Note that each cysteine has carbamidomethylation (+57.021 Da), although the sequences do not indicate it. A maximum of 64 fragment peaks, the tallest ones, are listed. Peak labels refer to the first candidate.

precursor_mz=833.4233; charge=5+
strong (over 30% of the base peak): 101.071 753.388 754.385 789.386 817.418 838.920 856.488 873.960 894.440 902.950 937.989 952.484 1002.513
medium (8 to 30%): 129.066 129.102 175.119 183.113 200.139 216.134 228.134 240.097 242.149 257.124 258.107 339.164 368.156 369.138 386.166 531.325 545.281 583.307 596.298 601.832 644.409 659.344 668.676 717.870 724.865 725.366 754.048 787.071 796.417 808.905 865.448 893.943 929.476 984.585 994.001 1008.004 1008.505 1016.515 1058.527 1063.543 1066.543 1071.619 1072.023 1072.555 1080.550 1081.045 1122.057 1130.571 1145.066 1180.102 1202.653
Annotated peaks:
101.071 → Q immonium
175.119 → y1
200.139 → QV-CO internal
216.134 → SK internal
228.134 → QV internal
240.097 → QE-H2O internal
242.149 → LQ internal
257.124 → QQ internal
258.107 → QE internal
368.156 → QEQ-H2O internal
386.166 → QEQ internal
531.325 → y5
545.281 → b13+++
601.832 → y11++
644.409 → y6
659.344 → y12++
668.676 → b16+++
717.870 → b11++
724.865 → y13++
725.366 → y13++ M+1
753.388 → b12++
754.048 → b18+++
754.385 → b18+++ M+1
787.071 → b19+++
789.386 → y14++
808.905 → b13-NH3++
817.418 → b13++
838.920 → y15++
856.488 → y8
865.448 → b14-NH3++
873.960 → b14++
893.943 → y16-H2O++
894.440 → y16-NH3++
902.950 → y16++
929.476 → b15-NH3++
937.989 → b15++
952.484 → y17++
984.585 → y9
994.001 → b16-NH3++
1002.513 → b16++
1008.004 → y18-NH3++
1008.505 → y18-NH3++ M+1
1016.515 → y18++
1066.543 → b17++
1071.619 → y10
1072.023 → y19-NH3++
1080.550 → y19++
1081.045 → y19++ M+1
1122.057 → b18-NH3++
1130.571 → b18++
1145.066 → y20++
1180.102 → b19++
1202.653 → y11
Call: [Carbamyl]-KVHEEEIRELQAQLQEQQVQVEMDMSKPDLTAALR
How sure: very high, 99%
Mods: carbamylation on the N-terminus
Molecular formula: C175H292N52O61S2
Monoisotopic mass: 4162.0787 Da
Precursor error: +0.3 ppm
Explained intensity: 91%
Taxon: Homo sapiens
Measured neutral mass: 4162.080 Da
Order not fixed by the main ion series: K1-Q11, P28-D29, T31-L34

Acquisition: The sample was taken from Homo sapiens. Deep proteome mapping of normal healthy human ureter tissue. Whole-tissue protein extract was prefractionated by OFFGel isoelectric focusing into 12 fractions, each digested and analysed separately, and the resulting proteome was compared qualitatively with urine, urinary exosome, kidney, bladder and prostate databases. Proteins were subjected to digestion with trypsin. Peptides were fragmented with HCD.